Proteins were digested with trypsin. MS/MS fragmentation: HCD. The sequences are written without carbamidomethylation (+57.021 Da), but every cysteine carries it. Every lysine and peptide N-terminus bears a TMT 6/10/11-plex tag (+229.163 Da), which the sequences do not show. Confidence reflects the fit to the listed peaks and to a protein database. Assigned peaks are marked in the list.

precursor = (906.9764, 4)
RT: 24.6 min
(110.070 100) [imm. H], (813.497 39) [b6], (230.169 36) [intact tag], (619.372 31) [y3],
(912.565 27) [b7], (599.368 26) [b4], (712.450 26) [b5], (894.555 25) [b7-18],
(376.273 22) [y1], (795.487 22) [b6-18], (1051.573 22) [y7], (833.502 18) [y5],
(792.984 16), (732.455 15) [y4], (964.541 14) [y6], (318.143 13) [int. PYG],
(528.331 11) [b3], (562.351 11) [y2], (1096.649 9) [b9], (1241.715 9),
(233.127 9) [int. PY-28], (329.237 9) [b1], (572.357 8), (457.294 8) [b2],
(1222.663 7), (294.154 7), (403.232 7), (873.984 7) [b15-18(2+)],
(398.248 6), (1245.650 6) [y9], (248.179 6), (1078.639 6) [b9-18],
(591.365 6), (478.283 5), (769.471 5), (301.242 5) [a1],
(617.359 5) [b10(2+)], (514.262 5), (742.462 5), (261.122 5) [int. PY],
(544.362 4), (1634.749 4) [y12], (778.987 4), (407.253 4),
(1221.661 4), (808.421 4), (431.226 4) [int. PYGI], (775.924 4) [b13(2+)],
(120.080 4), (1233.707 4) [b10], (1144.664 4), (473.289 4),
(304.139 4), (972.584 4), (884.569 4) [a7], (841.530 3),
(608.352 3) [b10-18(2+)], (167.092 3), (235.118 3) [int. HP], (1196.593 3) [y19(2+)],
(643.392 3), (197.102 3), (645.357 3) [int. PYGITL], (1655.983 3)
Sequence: VQAALTVPSHPYGITLLNCDGHSMTLGWK
Probability correct: 0.99
Elemental formula: C157[13C]8H260N40[15N]2O45S2
Calculated monoisotopic mass: 3623.8998 Da
Precursor error: -6.4 ppm
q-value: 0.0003
Order not fixed by the main ion series: P8-S9, P11-G13, I14-L17, N18-D20, G21-H22
Further peaks fit a co-eluting peptide: LGGSVVVSLEGKPL/2 at m/z 907.06, with b5 643.392, b6 742.462, b7 841.530, y7 972.584